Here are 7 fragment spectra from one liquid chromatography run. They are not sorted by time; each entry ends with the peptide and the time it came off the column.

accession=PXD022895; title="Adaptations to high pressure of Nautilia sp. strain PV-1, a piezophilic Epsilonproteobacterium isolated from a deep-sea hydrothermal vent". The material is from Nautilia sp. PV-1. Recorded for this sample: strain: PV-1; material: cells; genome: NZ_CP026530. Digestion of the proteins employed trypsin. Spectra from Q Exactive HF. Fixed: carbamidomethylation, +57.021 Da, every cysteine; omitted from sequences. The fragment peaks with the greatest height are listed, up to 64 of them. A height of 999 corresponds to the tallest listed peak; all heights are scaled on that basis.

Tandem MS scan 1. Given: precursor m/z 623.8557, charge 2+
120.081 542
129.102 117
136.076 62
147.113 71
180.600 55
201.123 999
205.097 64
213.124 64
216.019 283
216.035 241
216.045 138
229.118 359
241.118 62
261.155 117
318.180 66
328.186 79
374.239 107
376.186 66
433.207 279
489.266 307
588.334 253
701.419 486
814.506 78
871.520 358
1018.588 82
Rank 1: DLFGILVDLNK - 0.99
Fragment assignments:
120.081 542 imm(F)
129.102 117 y1-H2O
136.076 62 n/a
147.113 71 y1
180.600 55 n/a
201.123 999 a2
205.097 64 int FG
213.124 64 n/a
216.019 283 n/a
216.035 241 n/a
216.045 138 n/a
229.118 359 b2
241.118 62 n/a
261.155 117 y2
318.180 66 int LFG
328.186 79 int LVD
374.239 107 y3
376.186 66 b3
433.207 279 b4
489.266 307 y4
588.334 253 y5
701.419 486 y6
814.506 78 y7
871.520 358 y8
1018.588 82 y9
RT: 153.5 min

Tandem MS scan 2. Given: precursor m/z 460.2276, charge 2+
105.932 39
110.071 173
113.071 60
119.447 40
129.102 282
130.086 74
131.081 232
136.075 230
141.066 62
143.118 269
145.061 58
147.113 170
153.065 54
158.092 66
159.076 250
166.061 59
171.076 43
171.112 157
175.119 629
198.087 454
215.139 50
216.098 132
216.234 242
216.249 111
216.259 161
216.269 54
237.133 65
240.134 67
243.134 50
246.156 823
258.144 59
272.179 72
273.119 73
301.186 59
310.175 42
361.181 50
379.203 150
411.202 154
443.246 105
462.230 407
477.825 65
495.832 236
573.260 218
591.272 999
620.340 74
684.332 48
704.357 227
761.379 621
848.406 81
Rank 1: ASGLETDAR - 0.99
Fragment assignments:
105.932 39 n/a
110.071 173 n/a
113.071 60 n/a
119.447 40 n/a
129.102 282 n/a
130.086 74 n/a
131.081 232 a2
136.075 230 n/a
141.066 62 b2-H2O
143.118 269 int GL-CO
145.061 58 int SG
147.113 170 n/a
153.065 54 n/a
158.092 66 y1-NH3
159.076 250 b2
166.061 59 n/a
171.076 43 n/a
171.112 157 int GL
175.119 629 y1
198.087 454 b3-H2O
215.139 50 int LE-CO
216.098 132 b3
216.234 242 n/a
216.249 111 n/a
216.259 161 n/a
216.269 54 n/a
237.133 65 n/a
240.134 67 int SGL-H2O
243.134 50 int LE
246.156 823 y2
258.144 59 int SGL
272.179 72 n/a
273.119 73 n/a
301.186 59 n/a
310.175 42 n/a
361.181 50 y3
379.203 150 n/a
411.202 154 n/a
443.246 105 n/a
462.230 407 y4
477.825 65 n/a
495.832 236 n/a
573.260 218 y5-H2O
591.272 999 y5
620.340 74 n/a
684.332 48 n/a
704.357 227 y6
761.379 621 y7
848.406 81 y8
RT: 31.0 min

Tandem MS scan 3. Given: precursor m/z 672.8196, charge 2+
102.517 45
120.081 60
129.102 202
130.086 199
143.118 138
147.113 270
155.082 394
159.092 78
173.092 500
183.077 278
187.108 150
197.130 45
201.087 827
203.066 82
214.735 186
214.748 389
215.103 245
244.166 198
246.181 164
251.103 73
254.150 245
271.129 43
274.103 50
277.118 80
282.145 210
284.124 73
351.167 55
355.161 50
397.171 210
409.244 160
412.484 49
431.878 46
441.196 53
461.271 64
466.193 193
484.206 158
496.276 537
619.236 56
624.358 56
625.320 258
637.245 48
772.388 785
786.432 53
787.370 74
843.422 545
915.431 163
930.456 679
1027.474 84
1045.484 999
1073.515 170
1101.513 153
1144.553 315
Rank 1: EAVDSAFESYVK - 0.99
Fragment assignments:
102.517 45 n/a
120.081 60 imm(F)
129.102 202 y1-H2O
130.086 199 y1-NH3
143.118 138 n/a
147.113 270 y1
155.082 394 n/a
159.092 78 n/a
173.092 500 a2
183.077 278 b2-H2O
187.108 150 int VD-CO
197.130 45 n/a
201.087 827 b2
203.066 82 int DS
214.735 186 n/a
214.748 389 n/a
215.103 245 int VD
244.166 198 n/a
246.181 164 y2
251.103 73 int SY
254.150 245 n/a
271.129 43 n/a
274.103 50 int DSA
277.118 80 int FE
282.145 210 b3-H2O
284.124 73 n/a
351.167 55 n/a
355.161 50 n/a
397.171 210 b4-H2O
409.244 160 y3
412.484 49 n/a
431.878 46 n/a
441.196 53 n/a
461.271 64 n/a
466.193 193 n/a
484.206 158 b5-H2O
496.276 537 y4
619.236 56 n/a
624.358 56 n/a
625.320 258 y5
637.245 48 n/a
772.388 785 y6
786.432 53 n/a
787.370 74 n/a
843.422 545 y7
915.431 163 n/a
930.456 679 y8
1027.474 84 y9-H2O
1045.484 999 y9
1073.515 170 n/a
1101.513 153 n/a
1144.553 315 y10
RT: 100.8 min

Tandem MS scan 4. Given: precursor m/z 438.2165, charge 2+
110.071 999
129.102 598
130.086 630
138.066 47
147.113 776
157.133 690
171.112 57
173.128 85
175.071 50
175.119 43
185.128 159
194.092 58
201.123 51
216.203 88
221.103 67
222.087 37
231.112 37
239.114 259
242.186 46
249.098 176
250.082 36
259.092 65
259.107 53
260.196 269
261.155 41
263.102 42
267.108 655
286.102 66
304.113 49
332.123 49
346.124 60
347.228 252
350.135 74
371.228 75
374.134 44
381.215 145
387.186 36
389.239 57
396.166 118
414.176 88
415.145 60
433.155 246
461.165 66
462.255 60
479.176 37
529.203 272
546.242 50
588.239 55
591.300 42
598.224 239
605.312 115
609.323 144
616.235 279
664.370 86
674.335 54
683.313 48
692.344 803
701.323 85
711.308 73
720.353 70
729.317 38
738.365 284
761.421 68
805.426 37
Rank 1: HEFDSLK - 0.99
Fragment assignments:
110.071 999 imm(H)
129.102 598 y1-H2O
130.086 630 y1-NH3
138.066 47 n/a
147.113 776 y1
157.133 690 n/a
171.112 57 n/a
173.128 85 int SL-CO
175.071 50 n/a
175.119 43 n/a
185.128 159 n/a
194.092 58 n/a
201.123 51 int SL
216.203 88 n/a
221.103 67 n/a
222.087 37 n/a
231.112 37 n/a
239.114 259 a2
242.186 46 y2-H2O
249.098 176 b2-H2O
250.082 36 n/a
259.092 65 n/a
259.107 53 n/a
260.196 269 y2
261.155 41 n/a
263.102 42 int FD
267.108 655 b2
286.102 66 n/a
304.113 49 n/a
332.123 49 int FDS-H2O
346.124 60 n/a
347.228 252 y3
350.135 74 int FDS
371.228 75 n/a
374.134 44 n/a
381.215 145 n/a
387.186 36 n/a
389.239 57 n/a
396.166 118 b3-H2O
414.176 88 b3
415.145 60 n/a
433.155 246 n/a
461.165 66 n/a
462.255 60 y4
479.176 37 int EFDS
529.203 272 b4
546.242 50 n/a
588.239 55 a5
591.300 42 n/a
598.224 239 b5-H2O
605.312 115 n/a
609.323 144 y5
616.235 279 b5
664.370 86 n/a
674.335 54 n/a
683.313 48 n/a
692.344 803 n/a
701.323 85 a6
711.308 73 b6-H2O
720.353 70 y6-H2O
729.317 38 b6
738.365 284 y6
761.421 68 n/a
805.426 37 n/a
RT: 40.9 min

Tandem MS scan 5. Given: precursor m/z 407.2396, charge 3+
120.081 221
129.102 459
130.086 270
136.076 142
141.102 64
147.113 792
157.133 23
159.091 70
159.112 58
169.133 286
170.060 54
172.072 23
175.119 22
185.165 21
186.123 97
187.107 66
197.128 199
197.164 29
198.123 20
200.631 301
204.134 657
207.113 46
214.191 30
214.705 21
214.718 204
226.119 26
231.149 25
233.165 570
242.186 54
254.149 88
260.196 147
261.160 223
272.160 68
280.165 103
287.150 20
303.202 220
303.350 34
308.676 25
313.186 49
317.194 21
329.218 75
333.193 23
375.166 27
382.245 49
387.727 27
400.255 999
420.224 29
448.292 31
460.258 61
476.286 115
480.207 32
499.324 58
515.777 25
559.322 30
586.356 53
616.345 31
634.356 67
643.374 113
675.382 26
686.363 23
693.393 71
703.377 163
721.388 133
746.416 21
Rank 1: KISFTGSVPVGK - 0.99
Fragment assignments:
120.081 221 imm(F)
129.102 459 y1-H2O
130.086 270 y1-NH3
136.076 142 n/a
141.102 64 n/a
147.113 792 y1
157.133 23 n/a
159.091 70 n/a
159.112 58 n/a
169.133 286 int VP-CO
170.060 54 n/a
172.072 23 n/a
175.119 22 n/a
185.165 21 n/a
186.123 97 y2-H2O
187.107 66 y2-NH3
197.128 199 int VP
197.164 29 n/a
198.123 20 n/a
200.631 301 y4²⁺
204.134 657 y2
207.113 46 n/a
214.191 30 a2
214.705 21 n/a
214.718 204 n/a
226.119 26 n/a
231.149 25 n/a
233.165 570 n/a
242.186 54 b2
254.149 88 int PVG
260.196 147 n/a
261.160 223 n/a
272.160 68 n/a
280.165 103 b5-H2O²⁺
287.150 20 n/a
303.202 220 y3
303.350 34 n/a
308.676 25 b6-H2O²⁺
313.186 49 y7-H2O²⁺
317.194 21 n/a
329.218 75 b3
333.193 23 n/a
375.166 27 n/a
382.245 49 y4-H2O
387.727 27 n/a
400.255 999 y4
420.224 29 n/a
448.292 31 a4
460.258 61 n/a
476.286 115 b4
480.207 32 n/a
499.324 58 y5
515.777 25 n/a
559.322 30 b5-H2O
586.356 53 y6
616.345 31 b6-H2O
634.356 67 b6
643.374 113 y7
675.382 26 n/a
686.363 23 n/a
693.393 71 a7
703.377 163 b7-H2O
721.388 133 b7
746.416 21 n/a
RT: 71.2 min

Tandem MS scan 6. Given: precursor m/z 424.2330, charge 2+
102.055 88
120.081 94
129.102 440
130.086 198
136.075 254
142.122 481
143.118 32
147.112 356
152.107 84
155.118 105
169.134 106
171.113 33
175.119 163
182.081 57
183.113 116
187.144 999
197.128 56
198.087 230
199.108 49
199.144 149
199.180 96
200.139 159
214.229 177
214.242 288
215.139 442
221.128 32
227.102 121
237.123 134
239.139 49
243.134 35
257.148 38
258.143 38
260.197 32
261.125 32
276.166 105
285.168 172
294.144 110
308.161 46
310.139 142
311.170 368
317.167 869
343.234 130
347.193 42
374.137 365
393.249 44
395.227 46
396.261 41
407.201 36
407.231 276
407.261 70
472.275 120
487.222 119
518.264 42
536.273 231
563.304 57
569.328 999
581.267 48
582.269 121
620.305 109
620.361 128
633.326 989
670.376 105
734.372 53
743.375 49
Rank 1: ITPEM[Oxidation]LK - 0.99
Fragment assignments:
102.055 88 imm(E)
120.081 94 n/a
129.102 440 y1-H2O
130.086 198 y1-NH3
136.075 254 n/a
142.122 481 n/a
143.118 32 n/a
147.112 356 y1
152.107 84 n/a
155.118 105 n/a
169.134 106 n/a
171.113 33 n/a
175.119 163 n/a
182.081 57 n/a
183.113 116 n/a
187.144 999 a2
197.128 56 b2-H2O
198.087 230 n/a
199.108 49 n/a
199.144 149 n/a
199.180 96 n/a
200.139 159 n/a
214.229 177 n/a
214.242 288 n/a
215.139 442 b2
221.128 32 n/a
227.102 121 n/a
237.123 134 n/a
239.139 49 n/a
243.134 35 n/a
257.148 38 n/a
258.143 38 n/a
260.197 32 y2
261.125 32 n/a
276.166 105 n/a
285.168 172 y5-CH4SO²⁺
294.144 110 n/a
308.161 46 y5-H2O²⁺
310.139 142 n/a
311.170 368 n/a
317.167 869 y5²⁺
343.234 130 y3-CH4SO
347.193 42 n/a
374.137 365 int PEM[Oxidation]
393.249 44 n/a
395.227 46 n/a
396.261 41 n/a
407.201 36 n/a
407.231 276 y3
407.261 70 n/a
472.275 120 y4-CH4SO
487.222 119 int PEM[Oxidation]L
518.264 42 y4-H2O
536.273 231 y4
563.304 57 n/a
569.328 999 y5-CH4SO
581.267 48 n/a
582.269 121 n/a
620.305 109 n/a
620.361 128 n/a
633.326 989 y5
670.376 105 y6-CH4SO
734.372 53 y6
743.375 49 n/a
RT: 46.6 min

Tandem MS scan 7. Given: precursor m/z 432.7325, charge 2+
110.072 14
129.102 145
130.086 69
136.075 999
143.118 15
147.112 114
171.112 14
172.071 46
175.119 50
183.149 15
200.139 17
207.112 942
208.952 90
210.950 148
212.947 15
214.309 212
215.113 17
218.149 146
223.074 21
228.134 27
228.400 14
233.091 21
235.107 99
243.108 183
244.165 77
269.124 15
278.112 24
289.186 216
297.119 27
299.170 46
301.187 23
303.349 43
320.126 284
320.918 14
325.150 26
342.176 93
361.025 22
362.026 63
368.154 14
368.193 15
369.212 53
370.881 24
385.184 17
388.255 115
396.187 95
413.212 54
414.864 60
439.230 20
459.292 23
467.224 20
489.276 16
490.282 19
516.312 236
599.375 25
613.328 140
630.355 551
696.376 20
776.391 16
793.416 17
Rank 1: AYNGAVAAK - 0.99
Fragment assignments:
110.072 14 n/a
129.102 145 y1-H2O
130.086 69 y1-NH3
136.075 999 imm(Y)
143.118 15 int AV-CO
147.112 114 y1
171.112 14 int AV
172.071 46 int NG
175.119 50 n/a
183.149 15 n/a
200.139 17 y2-H2O
207.112 942 a2
208.952 90 n/a
210.950 148 n/a
212.947 15 n/a
214.309 212 n/a
215.113 17 n/a
218.149 146 y2
223.074 21 n/a
228.134 27 int GAV
228.400 14 n/a
233.091 21 n/a
235.107 99 b2
243.108 183 int NGA
244.165 77 n/a
269.124 15 n/a
278.112 24 int YN
289.186 216 y3
297.119 27 n/a
299.170 46 int GAVA
301.187 23 n/a
303.349 43 n/a
320.126 284 n/a
320.918 14 n/a
325.150 26 n/a
342.176 93 int NGAV
361.025 22 n/a
362.026 63 n/a
368.154 14 n/a
368.193 15 n/a
369.212 53 n/a
370.881 24 n/a
385.184 17 n/a
388.255 115 y4
396.187 95 n/a
413.212 54 n/a
414.864 60 n/a
439.230 20 n/a
459.292 23 y5
467.224 20 n/a
489.276 16 n/a
490.282 19 n/a
516.312 236 y6
599.375 25 n/a
613.328 140 y7-NH3
630.355 551 y7
696.376 20 n/a
776.391 16 y8-NH3
793.416 17 y8
RT: 29.4 min